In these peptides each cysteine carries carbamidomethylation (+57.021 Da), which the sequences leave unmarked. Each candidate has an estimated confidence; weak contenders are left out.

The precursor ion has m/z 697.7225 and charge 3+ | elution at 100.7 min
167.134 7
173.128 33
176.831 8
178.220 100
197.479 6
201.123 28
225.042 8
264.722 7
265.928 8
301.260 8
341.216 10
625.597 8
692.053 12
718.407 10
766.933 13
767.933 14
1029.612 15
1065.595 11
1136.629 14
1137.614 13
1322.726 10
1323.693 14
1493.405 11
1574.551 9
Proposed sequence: SLVTASPLWASFLESLK(+114.04)K
Confidence: 80%
Alternatives: SLVTASPLWASFLESLKK(+114.04) 5%
The fragments leave the site open.
Source protein: Protein ecdysoneless homolog (ECD, O95905); Location: 325-342; Species: Homo sapiens
Peaks accounted for (best match): 718.41: y5; 1065.60: y8; 1136.63: y9; 1322.73: y10; 766.93: y12(2+); 201.12: b2; 173.13: a2; 692.05: parent-NH3(3+)

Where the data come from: The sample derives from Homo sapiens. Experimental condition: strain: HEK293T; material: cells; genotype: mysterin wild type overexpression; extract: K-ε-GG ubiquitin remnant peptide enrichment. Digestion was done with trypsin. Data were collected with HCD fragmentation on Orbitrap Fusion Lumos.